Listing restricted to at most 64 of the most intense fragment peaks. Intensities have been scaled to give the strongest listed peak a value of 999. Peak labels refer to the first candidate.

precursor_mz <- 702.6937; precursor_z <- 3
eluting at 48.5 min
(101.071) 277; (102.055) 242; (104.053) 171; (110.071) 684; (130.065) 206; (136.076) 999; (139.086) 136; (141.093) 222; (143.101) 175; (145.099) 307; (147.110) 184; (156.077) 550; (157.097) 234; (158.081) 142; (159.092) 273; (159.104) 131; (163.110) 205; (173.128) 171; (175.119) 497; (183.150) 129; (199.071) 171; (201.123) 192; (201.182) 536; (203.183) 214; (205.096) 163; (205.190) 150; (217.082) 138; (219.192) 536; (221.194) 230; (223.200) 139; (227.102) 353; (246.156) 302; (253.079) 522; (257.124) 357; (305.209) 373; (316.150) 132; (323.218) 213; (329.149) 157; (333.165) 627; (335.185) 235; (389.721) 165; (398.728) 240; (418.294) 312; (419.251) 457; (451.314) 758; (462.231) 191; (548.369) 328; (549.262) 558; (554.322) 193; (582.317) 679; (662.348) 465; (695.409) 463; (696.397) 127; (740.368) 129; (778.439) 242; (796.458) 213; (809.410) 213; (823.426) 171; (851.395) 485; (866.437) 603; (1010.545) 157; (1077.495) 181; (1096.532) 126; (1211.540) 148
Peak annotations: y1 (175.119) | y2 (246.156) | y4 (462.231) | y5 (549.262) | y6 (662.348) | y7 (809.410) | y8 (866.437) | y10 (1096.532) | y11 (1211.540) | b1 (419.251) | b2 (582.317) | b3 (695.409) | b4 (796.458) | b6 (1010.545) | b4-18 (778.439) | a2 (554.322) | TVD internal (316.150) | imm. E (102.055) | imm. Y (136.076)
Peptide: [iTRAQ8plex]-NYITVDTEGFLSSEAR (confident)
Molecular formula: C85[13C]7H144N23[15N]O32; Calculated monoisotopic mass: 2105.0584 Da; Precursor error: +0.4 ppm; Share of listed intensity explained: 36%; Bond coverage: 13 of 15; Observed mass: 2105.059 Da; Specificity: one end was not made by the enzyme; Stretches of unproven order: T7-E8, S13-E14

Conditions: The sample is from Penaeus vannamei. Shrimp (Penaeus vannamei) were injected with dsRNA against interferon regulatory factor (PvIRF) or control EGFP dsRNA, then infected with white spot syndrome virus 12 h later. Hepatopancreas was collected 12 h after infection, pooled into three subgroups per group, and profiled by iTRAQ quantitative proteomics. Conditions of this sample: material: hepatopancreas; treatment: white spot syndrome virus infection; time: 12 h post infection. Proteolytic enzyme: trypsin. Analysis was carried out on Q Exactive HF.